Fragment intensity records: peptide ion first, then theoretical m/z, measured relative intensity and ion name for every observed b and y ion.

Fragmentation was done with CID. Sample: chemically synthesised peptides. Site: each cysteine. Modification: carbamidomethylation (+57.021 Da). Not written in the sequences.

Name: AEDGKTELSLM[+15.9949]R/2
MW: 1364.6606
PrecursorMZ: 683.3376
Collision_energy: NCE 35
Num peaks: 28
201.0870 23 b2
316.1139 44 b3
322.1544 34 y2
366.1639 4 b7++
373.1354 48 b4
382.7022 2 y6++
433.2260 3 y7++
435.2384 52 y3
466.2220 5 b9++
497.2735 60 y8++
501.2303 159 b5
522.2704 315 y4
525.7842 657 y9++
583.2977 824 y10++
596.2817 9 b11++
602.2780 163 b6
635.3545 319 y5
647.8190 66 y11++
731.3206 124 b7
764.3971 311 y6
844.4047 166 b8
865.4448 999 y7
931.4367 56 b9
993.5397 49 y8
1044.5208 40 b10
1050.5612 52 y9
1165.5881 60 y10
1191.5562 53 b11

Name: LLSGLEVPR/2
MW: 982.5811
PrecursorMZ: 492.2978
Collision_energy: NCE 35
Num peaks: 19
175.1190 9 y1
227.1754 250 b2
250.6450 1 y4++
272.1717 143 y2
307.1870 8 y5++
314.2074 60 b3
335.6978 2 y6++
371.2289 178 b4
371.2401 178 y3
379.2138 97 y7++
435.7558 39 y8++
500.2827 268 y4
613.3555 131 b6
613.3668 131 y5
670.3882 132 y6
712.4240 93 b7
757.4203 999 y7
809.4767 6 b8
870.5043 20 y8

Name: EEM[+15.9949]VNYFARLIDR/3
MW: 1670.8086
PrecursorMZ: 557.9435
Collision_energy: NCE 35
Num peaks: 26
175.1190 22 y1
202.1186 4 y3++
259.0925 20 b2
290.1459 49 y2
336.7112 76 y5++
372.2298 112 y6++
403.2299 107 y3
406.1279 6 b3
445.7640 511 y7++
516.3140 83 y4
527.2957 333 y8++
578.7582 2 b9++
584.3171 999 y9++
619.2392 11 b5
633.8513 610 y10++
635.3002 26 b10++
707.3690 114 y11++
743.4523 21 y6
749.3558 18 b12++
771.8903 33 y12++
782.3026 7 b6
890.5207 4 y7
929.3710 1 b7
1000.4081 9 b8
1266.6953 1 y10
1413.7307 2 y11